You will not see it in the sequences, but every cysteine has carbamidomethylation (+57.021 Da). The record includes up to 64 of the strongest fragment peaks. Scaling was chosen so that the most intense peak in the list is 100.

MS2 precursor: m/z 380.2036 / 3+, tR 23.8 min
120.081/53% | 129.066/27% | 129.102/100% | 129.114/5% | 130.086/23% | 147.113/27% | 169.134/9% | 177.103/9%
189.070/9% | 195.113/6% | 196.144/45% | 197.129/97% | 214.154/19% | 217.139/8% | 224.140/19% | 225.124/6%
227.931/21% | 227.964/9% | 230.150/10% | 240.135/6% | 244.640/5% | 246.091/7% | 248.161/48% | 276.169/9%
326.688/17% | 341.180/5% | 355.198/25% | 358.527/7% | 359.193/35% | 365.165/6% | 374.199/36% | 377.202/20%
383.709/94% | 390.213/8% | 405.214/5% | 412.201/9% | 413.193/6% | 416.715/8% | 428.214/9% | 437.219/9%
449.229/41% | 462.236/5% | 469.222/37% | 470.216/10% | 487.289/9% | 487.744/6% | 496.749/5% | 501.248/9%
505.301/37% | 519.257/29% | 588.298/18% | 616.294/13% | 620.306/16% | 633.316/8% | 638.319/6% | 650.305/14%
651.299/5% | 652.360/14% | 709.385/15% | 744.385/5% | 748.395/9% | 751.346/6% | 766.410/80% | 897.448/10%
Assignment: QIMGGFKETK
Probability: 0.99
Theoretical neutral mass: 1137.5852 Da; Share of listed intensity explained: 70%; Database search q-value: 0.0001; Observed mass: 1137.589 Da; Order not fixed by the main ion series: Q1-I2
Ions assigned: 120.081 immonium F, 129.102 y1-18, 130.086 y1-17, 147.113 y1, 189.070 int. MG, 214.154 a2, 224.140 b2-18, 225.124 b2-17, 230.150 y2-18, 244.640 y4-17(2+), 246.091 int. MGG, 248.161 y2, 276.169 int. FK, 326.688 y5(2+), 355.198 y6(2+), 359.193 y3-18, 374.199 parent-18(3+), 377.202 y3, 383.709 y7(2+), 390.213 int. GGFK, 405.214 int. FKE, 412.201 b4-18, 413.193 b4-17, 437.219 b8-18(2+), 449.229 y8(2+), 462.236 int. GFKE, 469.222 b5-18, 470.216 b5-17, 487.289 y4-18, 487.744 b9-18(2+), 496.749 b9(2+), 505.301 y4, 616.294 b6-18, 652.360 y5, 709.385 y6, 744.385 b7-18, 748.395 y7-18, 766.410 y7, 897.448 y8

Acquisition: The study's record names Mus musculus and Heterocephalus glaber. The sample: extract: in-gel tryptic digest. Enzyme: trypsin. Acquired on Orbitrap Exploris 480 with HCD.